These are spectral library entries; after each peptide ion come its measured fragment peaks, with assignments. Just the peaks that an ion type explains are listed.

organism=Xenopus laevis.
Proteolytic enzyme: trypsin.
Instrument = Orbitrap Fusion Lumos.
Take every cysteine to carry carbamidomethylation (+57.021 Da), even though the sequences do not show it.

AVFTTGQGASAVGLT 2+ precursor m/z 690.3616
[102.055, 7] = y1-H2O
[120.065, 45] = y1
[120.080, 45] = imm(F)
[143.117, 84] = a2
[157.097, 7] = internal VG
[171.112, 100] = b2
[215.139, 12] = y2-H2O
[221.129, 7] = internal FT-CO
[231.111, 7] = internal FT-H2O
[233.149, 23] = y2
[249.123, 11] = internal FT
[270.180, 9] = internal VGL
[272.160, 72] = y3-H2O
[287.136, 10] = internal TGQ
[318.180, 22] = b3
[371.229, 7] = y4-H2O
[389.242, 11] = y4
[419.231, 10] = b4
[502.266, 16] = b5-H2O
[657.354, 8] = y8-H2O
[705.355, 11] = b7
[762.377, 10] = b8
[833.417, 16] = b9
[842.434, 8] = y10-H2O
[902.434, 25] = b10-H2O
[903.426, 8] = b10-NH3
[920.448, 18] = b10
[973.471, 22] = b11-H2O
[991.477, 15] = b11
[1129.565, 12] = b13-H2O
[1147.570, 19] = b13
Chance of being right: 0.99